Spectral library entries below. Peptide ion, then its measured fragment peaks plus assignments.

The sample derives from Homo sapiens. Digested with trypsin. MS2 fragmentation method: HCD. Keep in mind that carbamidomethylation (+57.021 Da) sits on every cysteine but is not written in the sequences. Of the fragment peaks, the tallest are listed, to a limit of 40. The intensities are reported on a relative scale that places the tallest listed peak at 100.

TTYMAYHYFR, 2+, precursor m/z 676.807
101.071 8
104.053 6 imm. M
110.071 19 imm. H
120.080 7 imm. F
129.102 10
130.086 26
133.127 9
136.075 100 imm. Y
137.116 14
157.096 10
161.091 5
175.106 20 a2
175.121 10 y1
185.091 18 b2-H2O
203.102 21 b2
216.097 6
219.113 9
237.121 9 internal TY-CO
249.158 6
261.123 8
265.117 6 internal TY
267.115 13 internal YM-CO
295.109 7 internal YM
301.128 9 internal YH
322.185 10 y2
348.154 26 b3-H2O
366.161 11 b3
485.249 18 y3
494.227 11 y7++
548.288 10
575.757 14 y8++
618.330 6
622.305 25 y4
636.345 13
785.370 36 y5
856.405 53 y6
880.510 7
987.445 45 y7
1026.417 5
1150.507 32 y8
Certainty: 0.99

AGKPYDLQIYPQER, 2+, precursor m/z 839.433
120.081 4
129.103 100
136.076 6 imm. Y
147.113 5
175.120 10 y1
186.124 27 internal GK
214.119 5
233.129 7
240.135 5 b3-NH3
257.161 11 b3
285.156 6
311.172 8
354.214 6 b4
356.194 6
376.151 15 internal PYD
382.210 6
427.231 7
453.246 5
489.235 7 internal PYDL
498.268 5
512.248 5 y4-NH3
529.274 33 y4
569.306 5
575.828 5
617.292 8 internal PYDLQ
632.305 7 b6
692.337 31 y5
711.357 15 y11++
730.377 6 internal PYDLQI
745.388 6 b7
775.405 7 y12++
775.907 8 y12++ isotope
805.422 21 y6
830.929 4 prec-NH3++
831.424 5 prec-NH3++ isotope
933.480 23 y7
1046.564 24 y8
1161.593 17 y9
1324.659 11 y10
1421.709 69 y11
Certainty: 0.99